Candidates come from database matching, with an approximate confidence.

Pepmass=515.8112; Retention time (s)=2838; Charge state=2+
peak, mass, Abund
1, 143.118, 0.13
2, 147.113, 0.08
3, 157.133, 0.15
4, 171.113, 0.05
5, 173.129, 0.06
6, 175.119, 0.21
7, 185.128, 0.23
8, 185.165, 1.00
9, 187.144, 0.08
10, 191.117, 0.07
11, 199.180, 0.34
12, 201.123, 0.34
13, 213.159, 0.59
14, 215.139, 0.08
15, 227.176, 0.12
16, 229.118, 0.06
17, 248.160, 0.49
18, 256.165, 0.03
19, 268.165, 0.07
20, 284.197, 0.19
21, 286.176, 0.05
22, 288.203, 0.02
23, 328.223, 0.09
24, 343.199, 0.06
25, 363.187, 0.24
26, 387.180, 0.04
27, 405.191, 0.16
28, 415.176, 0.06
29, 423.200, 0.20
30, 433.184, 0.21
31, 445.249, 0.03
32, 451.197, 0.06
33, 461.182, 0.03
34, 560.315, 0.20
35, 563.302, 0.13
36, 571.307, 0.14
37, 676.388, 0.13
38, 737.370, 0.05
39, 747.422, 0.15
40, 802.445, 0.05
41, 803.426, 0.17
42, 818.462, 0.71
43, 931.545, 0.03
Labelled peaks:
147.113 → y1 +K
248.160 → y2 +T
363.187 → y3 +D
563.302 → y5 +SI
676.388 → y6 +L
747.422 → y7 +A
818.462 → y8 +A
931.545 → y9 +L
213.159 → b2 +VL
284.197 → b3 +A
185.165 → a2
157.133 → int LA-CO
173.129 → int LS-CO
185.128 → int LA
201.123 → int LS
229.118 → int ID
256.165 → int LAA
343.199 → int AALS
Best hit: VLAALSIDTK (very high, 99%)
Monoisotopic mass: 1029.6070 Da
Mass error: +0.8 ppm
Share of listed intensity explained: 63%
Bond coverage: 8 of 9
Precursor neutral mass: 1029.608 Da
Residues the ladder does not order: S6-I7

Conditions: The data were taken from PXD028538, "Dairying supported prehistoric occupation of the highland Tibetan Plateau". The sample: extract: SP3 protein extraction, tryptic peptides. Cleaved with trypsin. Acquisition was done on Q Exactive.